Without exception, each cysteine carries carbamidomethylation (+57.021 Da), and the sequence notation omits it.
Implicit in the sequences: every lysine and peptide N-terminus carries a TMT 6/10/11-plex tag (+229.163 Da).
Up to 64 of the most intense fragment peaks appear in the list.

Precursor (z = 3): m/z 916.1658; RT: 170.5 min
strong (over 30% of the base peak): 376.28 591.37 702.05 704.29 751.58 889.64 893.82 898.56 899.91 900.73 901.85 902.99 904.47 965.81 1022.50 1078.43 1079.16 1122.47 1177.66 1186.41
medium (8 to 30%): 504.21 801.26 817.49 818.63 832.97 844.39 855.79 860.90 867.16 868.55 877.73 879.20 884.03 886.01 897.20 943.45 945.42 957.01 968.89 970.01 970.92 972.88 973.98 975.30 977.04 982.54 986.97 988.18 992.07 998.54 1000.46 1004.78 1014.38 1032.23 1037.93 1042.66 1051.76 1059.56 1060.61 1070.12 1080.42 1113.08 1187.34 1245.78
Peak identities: 376.28 y1 +K | 504.21 y2 +Q | 591.37 y3 +S | 704.29 y4 +L | 817.49 y5 +L | 945.42 y6 +Q | 1059.56 y7 +N | 1245.78 y8 +W | 702.05 b10++ | 751.58 b11++ +V | 844.39 b12++ +W | 901.85 b13++ +N | 965.81 b14++ +Q | 1022.50 b15++ +L | 1078.43 b16++ +L | 1122.47 b17++ +S | 1186.41 b18++ +Q | 1042.66 y7-NH3 | 1113.08 b17-H2O++ | 1060.61 y7 13C
Candidate sequences:
* NQHFDGFVVEVWNQLLSQK (99%)
Molecular formula: C121[13C]8H194N30[15N]2O34
Precursor mass error: +4.1 ppm
Cleavages seen: 9 of 18
Protein match: Chitinase domain-containing protein 1 (CHID1, Q9BWS9)
Residues: 183-201

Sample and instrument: Sample from Homo sapiens. The protein sample was treated with trypsin for digestion. The instrument in this experiment was Orbitrap Fusion; ions were fragmented by CID. The fragment scans are low resolution (about ±0.5 m/z).